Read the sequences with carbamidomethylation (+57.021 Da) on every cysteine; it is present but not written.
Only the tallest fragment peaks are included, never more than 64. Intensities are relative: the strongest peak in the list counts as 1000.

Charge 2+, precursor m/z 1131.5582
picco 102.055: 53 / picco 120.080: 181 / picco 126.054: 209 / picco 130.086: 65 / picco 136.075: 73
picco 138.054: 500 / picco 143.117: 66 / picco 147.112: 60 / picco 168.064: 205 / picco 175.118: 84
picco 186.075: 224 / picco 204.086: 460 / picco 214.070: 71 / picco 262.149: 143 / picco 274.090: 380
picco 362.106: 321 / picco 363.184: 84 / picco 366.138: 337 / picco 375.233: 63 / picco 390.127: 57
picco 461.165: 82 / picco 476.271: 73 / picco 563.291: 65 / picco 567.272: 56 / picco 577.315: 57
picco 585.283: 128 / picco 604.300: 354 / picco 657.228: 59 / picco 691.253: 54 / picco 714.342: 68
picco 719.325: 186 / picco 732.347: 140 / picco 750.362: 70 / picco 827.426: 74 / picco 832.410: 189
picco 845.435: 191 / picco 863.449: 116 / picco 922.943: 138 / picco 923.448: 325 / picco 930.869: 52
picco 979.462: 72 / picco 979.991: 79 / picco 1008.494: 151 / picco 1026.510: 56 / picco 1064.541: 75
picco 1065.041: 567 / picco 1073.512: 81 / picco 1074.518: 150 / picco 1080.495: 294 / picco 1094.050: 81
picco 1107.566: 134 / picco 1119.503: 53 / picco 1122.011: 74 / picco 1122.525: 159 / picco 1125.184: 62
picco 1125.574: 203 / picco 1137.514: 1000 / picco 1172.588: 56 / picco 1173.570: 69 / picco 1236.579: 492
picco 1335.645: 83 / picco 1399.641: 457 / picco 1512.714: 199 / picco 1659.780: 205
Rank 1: TLSTEAFLYVGTM(ox)LDGGDLSR
Confidence: strong, 90%
Calculated mass: 2261.0886 Da
Share of listed intensity explained: 50%
From protein: Uromodulin (UMOD, P07911)
Neutral mass: 2261.102 Da
Labelled peaks:
mz,ion
175.118,y1
262.149,y2
375.233,y3
604.300,y6
719.325,y7
832.410,y8
1080.495,y10
1137.514,y11
1236.579,y12
1399.641,y13
1512.714,y14
1659.780,y15
750.362,b7
863.449,b8
1026.510,b9
1125.574,b10
1073.512,y11-CH4SO
1119.503,y11-H2O
1172.588,y12-CH4SO
1335.645,y13-CH4SO
585.283,b6-H2O
732.347,b7-H2O
845.435,b8-H2O
1008.494,b9-H2O
1107.566,b10-H2O
102.055,imm E
120.080,imm F
136.075,imm Y

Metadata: Source species: Homo sapiens. The peptide ions were fragmented by HCD.